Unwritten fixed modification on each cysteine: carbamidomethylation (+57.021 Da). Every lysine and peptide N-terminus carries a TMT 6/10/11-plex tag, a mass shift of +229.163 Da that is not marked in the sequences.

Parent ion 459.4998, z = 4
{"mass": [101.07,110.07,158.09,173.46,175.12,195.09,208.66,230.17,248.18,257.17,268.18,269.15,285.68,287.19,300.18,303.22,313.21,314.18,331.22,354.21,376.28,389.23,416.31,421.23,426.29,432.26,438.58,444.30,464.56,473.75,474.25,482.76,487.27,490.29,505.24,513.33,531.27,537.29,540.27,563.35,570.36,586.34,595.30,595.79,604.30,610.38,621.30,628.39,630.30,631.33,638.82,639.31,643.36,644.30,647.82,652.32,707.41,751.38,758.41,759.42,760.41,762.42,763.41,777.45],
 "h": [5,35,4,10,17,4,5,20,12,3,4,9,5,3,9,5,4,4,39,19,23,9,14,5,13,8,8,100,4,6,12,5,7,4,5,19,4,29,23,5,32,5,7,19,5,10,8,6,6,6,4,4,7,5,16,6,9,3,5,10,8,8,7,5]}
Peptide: TIPSQDQEHGHK
Match probability: 99%
Modifications: only the fixed ones; Elemental formula: C73[13C]8H129N21[15N]2O25; Calculated monoisotopic mass: 1833.9739 Da; Mass error: -2.1 ppm; Intensity explained: 65%; Backbone bonds with an ion: 10 of 11; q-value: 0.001; Observed mass: 1833.970 Da; Cleavage: one end was not made by the enzyme; Residues whose order the peaks leave open: Q7-E8
Assignments:
101.07,immonium Q
110.07,immonium H
195.09,int. HG
230.17,cleaved tag
257.17,y2++
285.68,y3++
303.22,a1
331.22,b1
354.21,y4++
376.28,y1
416.31,a2
426.29,b2-H2O
444.30,b2
464.56,y10+++
473.75,y6-H2O++
474.25,y6-NH3++
482.76,y6++
513.33,y2
531.27,y7-H2O++
540.27,y7++
570.36,y3
595.30,y8-H2O++
595.79,y8-NH3++
604.30,y8++
610.38,b4-H2O
628.39,b4
638.82,y9-H2O++
639.31,y9-NH3++
647.82,y9++
707.41,y4

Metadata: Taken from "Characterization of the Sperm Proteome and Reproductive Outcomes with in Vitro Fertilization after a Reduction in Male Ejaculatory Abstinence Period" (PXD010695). The sample comes from Homo sapiens. Conditions of this sample: material: sperm from semen; clinical group: normal. Digestion of the proteins employed trypsin. Spectra were recorded on Orbitrap Fusion using HCD fragmentation.